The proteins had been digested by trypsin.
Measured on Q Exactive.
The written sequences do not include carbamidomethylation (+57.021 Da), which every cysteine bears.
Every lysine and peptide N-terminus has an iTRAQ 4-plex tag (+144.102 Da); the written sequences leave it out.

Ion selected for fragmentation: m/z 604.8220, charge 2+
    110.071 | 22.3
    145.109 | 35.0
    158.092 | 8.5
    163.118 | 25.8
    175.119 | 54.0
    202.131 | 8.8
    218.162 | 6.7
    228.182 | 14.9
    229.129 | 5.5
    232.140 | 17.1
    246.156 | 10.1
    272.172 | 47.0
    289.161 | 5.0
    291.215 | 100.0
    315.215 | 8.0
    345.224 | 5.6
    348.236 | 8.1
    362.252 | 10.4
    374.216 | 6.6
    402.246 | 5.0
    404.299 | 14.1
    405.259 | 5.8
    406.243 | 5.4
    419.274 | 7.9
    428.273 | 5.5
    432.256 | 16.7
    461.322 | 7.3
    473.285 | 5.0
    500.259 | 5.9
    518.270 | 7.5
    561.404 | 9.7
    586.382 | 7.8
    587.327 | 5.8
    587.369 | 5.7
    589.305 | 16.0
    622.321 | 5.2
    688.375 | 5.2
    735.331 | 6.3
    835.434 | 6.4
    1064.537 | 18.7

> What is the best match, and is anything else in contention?
TQVNSEDK
Estimated confidence: 99%
Competing matches: nothing close

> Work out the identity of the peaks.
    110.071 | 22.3 [none]
    145.109 | 35.0 [cleaved tag]
    158.092 | 8.5 [none]
    163.118 | 25.8 [none]
    175.119 | 54.0 [none]
    202.131 | 8.8 [none]
    218.162 | 6.7 [a1]
    228.182 | 14.9 [none]
    229.129 | 5.5 [none]
    232.140 | 17.1 [none]
    246.156 | 10.1 [b1]
    272.172 | 47.0 [none]
    289.161 | 5.0 [none]
    291.215 | 100.0 [y1]
    315.215 | 8.0 [none]
    345.224 | 5.6 [none]
    348.236 | 8.1 [none]
    362.252 | 10.4 [none]
    374.216 | 6.6 [b2]
    402.246 | 5.0 [none]
    404.299 | 14.1 [none]
    405.259 | 5.8 [none]
    406.243 | 5.4 [y2]
    419.274 | 7.9 [none]
    428.273 | 5.5 [none]
    432.256 | 16.7 [none]
    461.322 | 7.3 [none]
    473.285 | 5.0 [b3]
    500.259 | 5.9 [none]
    518.270 | 7.5 [none]
    561.404 | 9.7 [none]
    586.382 | 7.8 [none]
    587.327 | 5.8 [b4]
    587.369 | 5.7 [none]
    589.305 | 16.0 [none]
    622.321 | 5.2 [y4]
    688.375 | 5.2 [none]
    735.331 | 6.3 [none]
    835.434 | 6.4 [y6]
    1064.537 | 18.7 [none]

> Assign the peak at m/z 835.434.
The peak at m/z 835.434 is assigned to y6, which represents the last 6 residues (VNSEDK), charge 1+.

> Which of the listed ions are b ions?
b1, b2, b3 and b4.

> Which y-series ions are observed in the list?
y1, y2, y4 and y6.

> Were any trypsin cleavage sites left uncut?
No missed sites.